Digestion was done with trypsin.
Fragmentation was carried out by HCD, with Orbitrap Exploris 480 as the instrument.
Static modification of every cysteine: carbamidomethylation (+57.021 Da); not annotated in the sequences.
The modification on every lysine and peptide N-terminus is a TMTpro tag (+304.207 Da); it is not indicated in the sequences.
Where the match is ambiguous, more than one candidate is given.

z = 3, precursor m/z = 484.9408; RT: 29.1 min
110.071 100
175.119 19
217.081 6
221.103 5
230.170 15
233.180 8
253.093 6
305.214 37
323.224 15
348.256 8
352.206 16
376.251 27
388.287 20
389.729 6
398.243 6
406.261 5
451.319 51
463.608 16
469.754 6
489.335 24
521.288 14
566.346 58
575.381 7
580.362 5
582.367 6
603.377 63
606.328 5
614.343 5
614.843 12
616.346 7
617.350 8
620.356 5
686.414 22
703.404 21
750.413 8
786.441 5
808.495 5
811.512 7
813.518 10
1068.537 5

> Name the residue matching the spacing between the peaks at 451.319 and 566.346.
gap=115.027; residue=aspartate (D); residue mass=115.027

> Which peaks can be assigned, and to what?
y1 = 451.319, y2 = 566.346, y3 = 703.404, y3(2+) = 352.206, b1 = 376.251, b2 = 489.335, b3 = 603.377, b4 = 750.413, y4-64 = 786.441, b4-64 = 686.414, a1 = 348.256, a3 = 575.381, p-64(3+) = 463.608, int(HD) = 253.093, immonium H = 110.071, intact tag = 305.214

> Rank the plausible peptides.
ALNM[Oxidation]HDK
Reliability: 99%
Not ruled out: none

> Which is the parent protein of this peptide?
Deoxyribose-phosphate aldolase (DERA, Q9Y315), residues 86 to 92.